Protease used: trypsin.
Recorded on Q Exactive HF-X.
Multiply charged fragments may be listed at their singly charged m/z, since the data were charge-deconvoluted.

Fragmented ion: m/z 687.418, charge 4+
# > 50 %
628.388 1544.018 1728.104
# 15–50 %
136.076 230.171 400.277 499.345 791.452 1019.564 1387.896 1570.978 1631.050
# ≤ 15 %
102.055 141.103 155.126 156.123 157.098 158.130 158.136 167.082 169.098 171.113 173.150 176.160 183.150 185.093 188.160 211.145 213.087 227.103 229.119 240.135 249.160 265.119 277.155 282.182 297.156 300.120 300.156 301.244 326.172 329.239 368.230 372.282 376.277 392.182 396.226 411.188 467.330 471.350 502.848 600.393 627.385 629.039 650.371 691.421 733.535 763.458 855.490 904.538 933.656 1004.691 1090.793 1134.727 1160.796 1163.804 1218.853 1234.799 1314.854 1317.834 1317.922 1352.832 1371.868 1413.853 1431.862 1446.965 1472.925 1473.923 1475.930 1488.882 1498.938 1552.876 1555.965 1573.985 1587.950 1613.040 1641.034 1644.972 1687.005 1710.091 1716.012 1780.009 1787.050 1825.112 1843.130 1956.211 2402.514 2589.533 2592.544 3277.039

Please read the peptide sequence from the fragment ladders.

From precursor m/z 687.418 and charge 4+, the neutral mass comes to 2745.643 Da.

y series, reading in from the C-terminus, initial value water plus a proton (19.018):
y1 376.277: +357.259 = K(+229.16)
y2 733.535: +357.258 = K(+229.16)
y3 1090.793: +357.258 = K(+229.16)
y4 1218.853: +128.060 = Q
y5 1317.922: +99.069 = V
y6 1446.965: +129.043 = E
y7 1544.018: +97.053 = P
y8 1631.050: +87.032 = S
y9 1728.104: +97.054 = P
y10 1843.130: +115.026 = D
y11 1956.211: +113.081 = L/I
Delta mass, final y ion to intact peptide (MH+): 790.44 = residues not identified by this step

b-ion series, N-terminus onward, starting at 1.007 (a proton):
b1 329.239: +328.232 = V with the terminal +229.16
b2 400.277: +71.038 = A
b3 499.345: +99.068 = V
b4 628.388: +129.043 = E
b5 791.452: +163.064 = Y
b6 904.538: +113.086 = L/I
b7 1019.564: +115.026 = D

Record: peptide (+229.16)-VAVEYLDPSPEVQK(+229.16)K(+229.16)K(+229.16), matched; mass 2745.645 Da, calculated. Note that the steps do not separate L from I.

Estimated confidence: 0.99
Peak annotations:
imm. E: 102.06
imm. Y: 136.08
PS-CO internal: 157.10
PS-H2O internal: 167.08
AV internal: 171.11
PS internal: 185.09
DP internal: 213.09
PE internal: 227.10
VE internal: 229.12
whole tag: 230.17
YL-CO internal: 249.16
YL internal: 277.16
DPS internal: 300.12
AVE internal: 300.16
a1: 301.24
LDP internal: 326.17
b1: 329.24
a2: 372.28
y1: 376.28
VEY internal: 392.18
b2: 400.28
PSPE internal: 411.19
a3: 471.35
b3: 499.35
a4: 600.39
b4: 628.39
y2: 733.54
a5: 763.46
b5: 791.45
b6: 904.54
b7: 1019.56
y3: 1090.79
y4: 1218.85
y5: 1317.92
y6: 1446.97
y7: 1544.02
y8-H2O: 1613.04
y8: 1631.05
y9-H2O: 1710.09
y9: 1728.10
y10-H2O: 1825.11
y10: 1843.13
y11: 1956.21